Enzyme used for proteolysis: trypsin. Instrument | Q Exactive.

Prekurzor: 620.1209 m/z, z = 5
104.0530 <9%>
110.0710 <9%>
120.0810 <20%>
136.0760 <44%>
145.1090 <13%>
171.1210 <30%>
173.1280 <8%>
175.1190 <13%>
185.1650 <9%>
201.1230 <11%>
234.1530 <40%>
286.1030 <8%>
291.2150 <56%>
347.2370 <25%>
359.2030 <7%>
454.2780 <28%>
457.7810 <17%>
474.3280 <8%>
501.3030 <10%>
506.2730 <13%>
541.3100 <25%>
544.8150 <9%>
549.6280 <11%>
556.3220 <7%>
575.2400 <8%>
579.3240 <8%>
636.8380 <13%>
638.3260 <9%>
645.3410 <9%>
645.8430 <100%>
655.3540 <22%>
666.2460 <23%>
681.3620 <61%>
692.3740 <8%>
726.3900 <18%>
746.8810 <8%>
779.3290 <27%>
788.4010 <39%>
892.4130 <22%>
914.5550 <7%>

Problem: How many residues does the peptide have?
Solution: Peptide length = 25 residues.

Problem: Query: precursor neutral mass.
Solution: 3095.568 Da. Working: subtract the proton mass 1.00728 from the m/z, then multiply by 5.

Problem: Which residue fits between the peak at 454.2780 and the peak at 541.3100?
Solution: Delta = 87.0320; match: serine (S) (residue mass 87.0320).

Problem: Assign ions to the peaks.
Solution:
* 104.0530 = Imm-M
* 136.0760 = Imm-Y
* 145.1090 = cleaved tag
* 173.1280 = int TV-CO
* 201.1230 = int TV
* 291.2150 = y1
* 454.2780 = y2
* 457.7810 = b6²⁺
* 474.3280 = b2
* 541.3100 = y3
* 544.8150 = b8²⁺
* 579.3240 = b9-H2O²⁺
* 636.8380 = b10-H2O²⁺
* 638.3260 = y4-NH3
* 645.8430 = b10²⁺
* 655.3540 = y4
* 681.3620 = b11²⁺
* 726.3900 = y5
* 746.8810 = b12²⁺
* 788.4010 = b13-H2O²⁺
* 914.5550 = b6

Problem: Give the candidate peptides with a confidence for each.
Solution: {"[iTRAQ4plex]-GK[iTRAQ4plex]PTLESSSDAMTVVLSTDYANSYK[iTRAQ4plex]": "high"}

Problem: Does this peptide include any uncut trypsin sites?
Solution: No missed cleavages.

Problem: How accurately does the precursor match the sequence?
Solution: Expected m/z 620.1212; deviation -0.5 ppm.

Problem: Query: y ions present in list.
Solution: y1, y2, y3, y4 and y5.